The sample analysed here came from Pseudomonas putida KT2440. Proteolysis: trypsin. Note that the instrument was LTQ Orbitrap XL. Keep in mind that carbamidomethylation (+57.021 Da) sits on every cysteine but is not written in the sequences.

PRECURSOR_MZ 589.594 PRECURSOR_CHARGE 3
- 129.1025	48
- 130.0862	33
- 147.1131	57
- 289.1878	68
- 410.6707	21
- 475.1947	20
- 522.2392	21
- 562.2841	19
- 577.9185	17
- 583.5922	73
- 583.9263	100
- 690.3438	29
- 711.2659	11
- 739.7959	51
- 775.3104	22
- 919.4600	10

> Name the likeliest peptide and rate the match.
SDNHEQHTQQSADAAK - firm, 99%

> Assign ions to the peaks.
  129.1025 y1-H2O
  130.0862 y1-NH3
  147.1131 y1
  289.1878 y3
  475.1947 b8++
  522.2392 y14+++
  562.2841 y6
  583.5922 p-H2O+++
  583.9263 p-NH3+++
  690.3438 y7
  711.2659 b6
  739.7959 b13++
  775.3104 b14++
  919.4600 y9